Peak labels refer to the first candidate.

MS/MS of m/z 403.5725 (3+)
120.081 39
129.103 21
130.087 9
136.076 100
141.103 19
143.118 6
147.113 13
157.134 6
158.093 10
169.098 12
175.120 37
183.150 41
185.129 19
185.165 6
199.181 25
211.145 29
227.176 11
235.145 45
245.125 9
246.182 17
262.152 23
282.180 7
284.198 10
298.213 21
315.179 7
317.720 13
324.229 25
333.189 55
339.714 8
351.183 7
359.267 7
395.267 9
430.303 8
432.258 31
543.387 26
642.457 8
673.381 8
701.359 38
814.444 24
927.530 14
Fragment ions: none
Top hit: unassigned

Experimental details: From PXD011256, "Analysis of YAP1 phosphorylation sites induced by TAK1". The analysed material came from Homo sapiens. The study maps YAP residues phosphorylated by the kinase TAK1. Flag-tagged YAP was immunoprecipitated from HEK293T cells co-transfected with HA-tagged wild-type TAK1 or a kinase-dead TAK1 mutant, and its phosphorylation sites were compared by LC-MS/MS. Sample conditions: strain: HEK293T; material: cells; genotype: Flag-YAP with HA-TAK1 overexpression; extract: anti-Flag immunoprecipitate (YAP). The peptides come from proteins digested with trypsin. The measurements used LTQ Orbitrap Elite as the mass spectrometer and HCD for fragmentation.